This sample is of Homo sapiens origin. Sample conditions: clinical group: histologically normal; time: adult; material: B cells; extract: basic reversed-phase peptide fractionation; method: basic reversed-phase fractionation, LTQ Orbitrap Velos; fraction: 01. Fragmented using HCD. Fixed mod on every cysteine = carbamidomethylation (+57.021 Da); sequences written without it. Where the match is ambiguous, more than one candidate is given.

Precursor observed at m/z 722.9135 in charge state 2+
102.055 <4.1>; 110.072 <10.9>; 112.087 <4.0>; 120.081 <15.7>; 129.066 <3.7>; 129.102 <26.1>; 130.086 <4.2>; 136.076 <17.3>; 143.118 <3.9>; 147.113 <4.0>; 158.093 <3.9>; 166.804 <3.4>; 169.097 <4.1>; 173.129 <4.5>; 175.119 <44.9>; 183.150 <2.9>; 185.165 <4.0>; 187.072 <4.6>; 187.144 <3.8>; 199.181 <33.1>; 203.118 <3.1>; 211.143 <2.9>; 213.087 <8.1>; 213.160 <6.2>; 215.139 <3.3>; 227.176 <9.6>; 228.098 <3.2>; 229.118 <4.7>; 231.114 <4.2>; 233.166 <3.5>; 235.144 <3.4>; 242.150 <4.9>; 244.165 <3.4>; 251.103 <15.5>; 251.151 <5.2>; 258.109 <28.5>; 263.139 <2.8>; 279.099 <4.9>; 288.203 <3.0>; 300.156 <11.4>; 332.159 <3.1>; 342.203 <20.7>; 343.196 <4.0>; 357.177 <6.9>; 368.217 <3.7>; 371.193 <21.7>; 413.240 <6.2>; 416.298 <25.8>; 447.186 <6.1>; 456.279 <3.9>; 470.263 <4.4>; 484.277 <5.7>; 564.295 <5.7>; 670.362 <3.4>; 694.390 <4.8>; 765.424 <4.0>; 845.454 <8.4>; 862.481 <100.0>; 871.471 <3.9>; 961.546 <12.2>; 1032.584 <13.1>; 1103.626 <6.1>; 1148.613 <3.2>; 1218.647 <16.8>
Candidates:
1. LLDAAVPAYDKIR (0.99)
Mods: none
Formula: C66H109N17O19
Intensity explained: 73%
Bond coverage: 10 of 12
Organism: Homo sapiens
Precursor neutral mass: 1443.812 Da
Interpreted peaks:
112.09,Imm-R-NH3
136.08,Imm-Y
158.09,y1-NH3
169.10,internal PA
175.12,y1
187.07,internal DA
199.18,a2
227.18,b2
229.12,internal LD
242.15,internal AAV
251.10,internal YD-CO
258.11,internal DAA
279.10,internal YD
288.20,y2
300.16,internal LDA
332.16,internal PAY
342.20,b3
357.18,internal DAAV
371.19,internal LDAA
413.24,b4
416.30,y3
447.19,internal PAYD
456.28,a5
484.28,b5
694.39,y5
765.42,y6
845.45,y7-NH3
862.48,y7
961.55,y8
1032.58,y9
1103.63,y10
1218.65,y11